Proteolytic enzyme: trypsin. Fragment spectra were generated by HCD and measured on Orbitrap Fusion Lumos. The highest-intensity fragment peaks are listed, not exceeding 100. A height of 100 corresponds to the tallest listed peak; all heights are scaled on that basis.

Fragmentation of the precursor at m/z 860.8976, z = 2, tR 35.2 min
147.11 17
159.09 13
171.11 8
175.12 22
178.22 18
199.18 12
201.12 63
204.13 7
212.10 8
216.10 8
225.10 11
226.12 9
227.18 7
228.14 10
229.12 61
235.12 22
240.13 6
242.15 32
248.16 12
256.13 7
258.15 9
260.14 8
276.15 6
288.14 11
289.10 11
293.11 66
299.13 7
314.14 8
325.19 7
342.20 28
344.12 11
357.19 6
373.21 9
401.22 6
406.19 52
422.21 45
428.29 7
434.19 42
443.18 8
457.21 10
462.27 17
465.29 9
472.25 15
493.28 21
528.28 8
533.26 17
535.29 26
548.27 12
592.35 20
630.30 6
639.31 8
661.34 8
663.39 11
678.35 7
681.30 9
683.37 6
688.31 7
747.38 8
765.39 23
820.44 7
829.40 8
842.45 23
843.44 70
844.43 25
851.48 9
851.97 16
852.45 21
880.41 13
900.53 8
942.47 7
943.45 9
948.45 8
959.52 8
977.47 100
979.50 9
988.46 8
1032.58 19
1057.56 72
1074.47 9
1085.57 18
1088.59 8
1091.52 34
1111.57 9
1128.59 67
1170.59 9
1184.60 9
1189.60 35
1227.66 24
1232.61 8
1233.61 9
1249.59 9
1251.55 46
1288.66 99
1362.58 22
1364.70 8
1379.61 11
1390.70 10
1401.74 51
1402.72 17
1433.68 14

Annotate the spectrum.
m/z 147.11: y1+
m/z 248.16: y2+
m/z 422.21: y3+
m/z 535.29: y4+
m/z 765.39: y6+
m/z 880.41: y7+
m/z 977.47: y8+
m/z 1091.52: y9+
m/z 1251.55: y10+
m/z 1379.61: y11+
m/z 229.12: b2+
m/z 342.20: b3+
m/z 630.30: b5+
m/z 747.38: y6-H2O+
m/z 1074.47: y9-NH3+
m/z 1362.58: y11-NH3+
m/z 681.30: y11-H2O++
m/z 201.12: a2+
m/z 314.14: internal PDT
m/z 443.18: internal PDTE

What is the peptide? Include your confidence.
DILQC[Carbamidomethyl]NPDTEIC[Propionamide]TK (confidence 90%)

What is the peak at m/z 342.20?
The peak at m/z 342.20 is b3+: the first 3 residues (DIL), charge 1+.